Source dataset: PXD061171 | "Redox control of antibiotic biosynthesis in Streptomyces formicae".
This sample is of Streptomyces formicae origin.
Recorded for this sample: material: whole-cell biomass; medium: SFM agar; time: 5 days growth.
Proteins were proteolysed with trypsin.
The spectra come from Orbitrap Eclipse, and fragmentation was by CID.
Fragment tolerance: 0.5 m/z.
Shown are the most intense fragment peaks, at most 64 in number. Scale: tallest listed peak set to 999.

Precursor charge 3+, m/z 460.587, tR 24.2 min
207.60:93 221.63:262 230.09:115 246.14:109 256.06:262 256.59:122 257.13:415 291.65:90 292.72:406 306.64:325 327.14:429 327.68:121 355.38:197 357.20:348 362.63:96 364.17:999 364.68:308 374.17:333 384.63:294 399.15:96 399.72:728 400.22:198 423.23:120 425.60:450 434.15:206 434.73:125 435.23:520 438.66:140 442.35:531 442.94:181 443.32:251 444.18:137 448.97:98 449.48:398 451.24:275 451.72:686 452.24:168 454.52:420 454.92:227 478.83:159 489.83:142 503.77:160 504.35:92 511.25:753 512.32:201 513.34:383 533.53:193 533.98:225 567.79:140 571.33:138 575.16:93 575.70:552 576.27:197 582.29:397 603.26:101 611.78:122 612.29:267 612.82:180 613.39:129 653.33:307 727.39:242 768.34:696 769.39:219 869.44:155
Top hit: (+304.21)-HAVDAAHQAR
Estimated confidence: confident
Molecular formula: C52[13C]7H95N19[15N]2O17
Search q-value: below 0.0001
From protein: Uncharacterized protein (KY5_3742c, A0A291QAD4)
Order not fixed by the main ion series: none
Fragment assignments:
ion	m/z
b1²⁺	221.63
y2	246.14
b2²⁺ or y7³⁺	257.13
y5²⁺	291.65
b3²⁺	306.64
y6²⁺	327.14
b4²⁺	364.17
y3	374.17
y7²⁺	384.63
b5²⁺	399.72
y8²⁺	434.15
b6²⁺	435.23
b1	442.35
parent-H2O³⁺	454.52
b7²⁺	503.77
y4	511.25
y4+i	512.32
b2	513.34
b8²⁺	567.79
y5	582.29
b9²⁺	603.26
b3	612.29
y6	653.33
b4	727.39
y7	768.34
y7+i	769.39
b6	869.44